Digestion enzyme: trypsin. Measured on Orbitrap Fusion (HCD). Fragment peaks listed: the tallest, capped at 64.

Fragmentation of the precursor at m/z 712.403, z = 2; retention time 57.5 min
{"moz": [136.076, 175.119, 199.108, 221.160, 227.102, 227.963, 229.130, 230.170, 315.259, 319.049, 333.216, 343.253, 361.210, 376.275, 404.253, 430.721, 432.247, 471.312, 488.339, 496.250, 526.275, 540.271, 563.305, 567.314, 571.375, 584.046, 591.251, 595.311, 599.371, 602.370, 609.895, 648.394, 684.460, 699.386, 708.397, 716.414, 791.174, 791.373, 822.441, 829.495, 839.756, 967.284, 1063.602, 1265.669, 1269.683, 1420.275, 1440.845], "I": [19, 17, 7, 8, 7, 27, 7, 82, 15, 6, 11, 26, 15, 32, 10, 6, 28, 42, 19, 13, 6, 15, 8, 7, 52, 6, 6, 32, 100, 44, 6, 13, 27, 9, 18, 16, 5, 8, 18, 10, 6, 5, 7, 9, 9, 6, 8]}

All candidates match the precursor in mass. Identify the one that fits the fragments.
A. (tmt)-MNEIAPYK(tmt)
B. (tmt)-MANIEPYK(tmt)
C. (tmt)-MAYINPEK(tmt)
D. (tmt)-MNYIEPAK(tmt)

(C)
b and y ions matched to peaks: 3 for A, 4 for B, 10 for C and 3 for D.

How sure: confident, 99%
Interpreted peaks:
- 230.170: intact tag
- 602.370: y3
- 376.275: y1
- 595.311: b3
- 432.247: b2
- 136.076: Y immonium
- 822.441: b5
- 708.397: b4
- 716.414: y4
- 361.210: b1
- 333.216: a1
- 829.495: y5
- 404.253: a2
- 699.386: y4-NH3
- 1063.602: y7
- 567.314: a3